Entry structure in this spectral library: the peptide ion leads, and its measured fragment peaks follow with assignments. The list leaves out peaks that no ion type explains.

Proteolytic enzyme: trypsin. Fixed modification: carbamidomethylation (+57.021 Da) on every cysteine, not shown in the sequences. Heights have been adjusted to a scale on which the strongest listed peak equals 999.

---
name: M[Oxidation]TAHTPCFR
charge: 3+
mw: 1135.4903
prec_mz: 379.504
x: [110.0720, 579.2693, 322.1883, 175.1193, 680.3171, 482.2202, 290.1367, 435.7064, 120.0809, 400.1877, 292.1392, 310.1516]
abundance: [999, 855, 669, 476, 451, 436, 249, 164, 160, 153, 131, 121]
annotation: ["imm(H)", "y4+", "y2+", "y1+", "y5+", "y3+", "y4++", "y7-H2O++", "imm(F)", "y6-H2O++", "int. TAH-H2O", "int. TAH"]
Match confidence: confident, 99%

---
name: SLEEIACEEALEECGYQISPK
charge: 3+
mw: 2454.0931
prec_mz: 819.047
x: [331.1963, 1081.4874, 459.2136, 244.1680, 792.4350, 259.0905, 173.1298, 932.3907, 349.1494, 86.0941, 381.1248, 1063.4896, 1323.6240, 554.2756, 572.3383, 952.4649, 1394.6598]
abundance: [999, 773, 749, 666, 583, 500, 416, 355, 335, 333, 333, 333, 333, 274, 251, 250, 166]
annotation: ["y3+", "y9+", "b4+", "y2+", "y7+", "int. EE", "a2+", "b8+", "int. GYQ", "imm(L/I)", "int. CGY", "y18++", "y11+", "b5-H2O+", "y5+", "y8+", "y12+"]
Match confidence: confident, 99%